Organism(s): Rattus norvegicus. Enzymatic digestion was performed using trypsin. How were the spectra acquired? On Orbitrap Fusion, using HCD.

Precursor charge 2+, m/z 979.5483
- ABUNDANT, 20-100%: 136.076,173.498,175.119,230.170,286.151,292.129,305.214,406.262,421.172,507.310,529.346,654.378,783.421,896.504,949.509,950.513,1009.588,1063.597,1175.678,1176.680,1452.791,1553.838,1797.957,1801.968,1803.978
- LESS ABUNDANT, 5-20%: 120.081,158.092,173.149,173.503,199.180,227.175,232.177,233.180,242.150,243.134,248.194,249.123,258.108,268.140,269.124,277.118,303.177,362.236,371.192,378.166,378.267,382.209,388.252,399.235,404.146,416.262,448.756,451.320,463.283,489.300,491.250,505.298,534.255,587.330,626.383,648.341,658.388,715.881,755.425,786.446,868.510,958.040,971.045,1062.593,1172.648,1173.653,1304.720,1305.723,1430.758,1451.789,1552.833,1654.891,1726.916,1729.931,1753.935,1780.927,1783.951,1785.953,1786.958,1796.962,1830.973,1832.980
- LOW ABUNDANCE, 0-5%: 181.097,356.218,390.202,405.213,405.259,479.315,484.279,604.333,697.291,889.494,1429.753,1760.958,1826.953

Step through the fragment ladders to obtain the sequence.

Neutral mass 1957.082 Da (precursor m/z 979.5483, 2+).

y ladder (C-terminus first), start = water + proton (19.018):
y1 175.119: +156.101 = R
y2 303.177: +128.058 = Q
y3 416.262: +113.085 = L/I
y4 529.346: +113.084 = L/I
y5 658.388: +129.042 = E
y6 786.446: +128.058 = Q
y7 949.509: +163.063 = Y
y8 1062.593: +113.084 = L/I
y9 1175.678: +113.085 = L/I
y10 1304.720: +129.042 = E
y11 1451.789: +147.069 = F
y12 1552.833: +101.044 = T
From the last y ion to the intact peptide (MH+): 405.26 = T with the terminal +304.21

b series (read from the N-terminus; start 1.007, a proton):
b1 406.262: +405.255 = T with the terminal +304.21
b2 507.310: +101.048 = T
b3 654.378: +147.068 = F
b4 783.421: +129.043 = E
b5 896.504: +113.083 = L/I
b6 1009.588: +113.084 = L/I
b7 1172.648: +163.060 = Y
b9 1429.753: +257.105 = a gap (could be A + W, or E + Q, in either order)

This spectrum was matched to (+304.21)-TTFELIYQELLQR, which has a computed mass of 1957.085 Da. The mass differences alone cannot distinguish L from I.

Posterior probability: 0.99
Peak labels: 175.119 [y1+], 896.504 [b5+], 406.262 [b1+], 783.421 [b4+], 529.346 [y4+], 1009.588 [b6+], 1176.680 [y9+ 13C], 305.214 [cleaved tag], 507.310 [b2+], 421.172 [int(YQE)], 950.513 [y7+ 13C], 1175.678 [y9+], 949.509 [y7+], 136.076 [imm. Y], 292.129 [int(YQ)], 654.378 [b3+], 286.151 [y2-NH3+], 378.267 [a1+], 1062.593 [y8+], 971.045 [p-NH3++], 258.108 [int(QE)], 416.262 [y3+], 303.177 [y2+], 242.150 [int(LQ)], 755.425 [a4+], 658.388 [y5+], 786.446 [y6+], 491.250 [int(TFEL)], 534.255 [int(IYQE)], 399.235 [y3-NH3+], 249.123 [int(TF)], 626.383 [a3+], 378.166 [int(TFE)], 158.092 [y1-NH3+], 1451.789 [y11+], 1172.648 [b7+], 868.510 [a5+], 371.192 [int(QEL)], 1430.758 [b9+ 13C], 227.175 [int(LI)], 120.081 [imm. F], 243.134 [int(EL)], 1552.833 [y12+], 489.300 [b2-H2O+], 1304.720 [y10+], 199.180 [int(LI-CO)], 277.118 [int(FE)], 484.279 [int(QELL)], 356.218 [int(ELI)], 390.202 [int(FEL)], 479.315 [a2+], 1429.753 [b9+], 405.213 [int(IYQ)]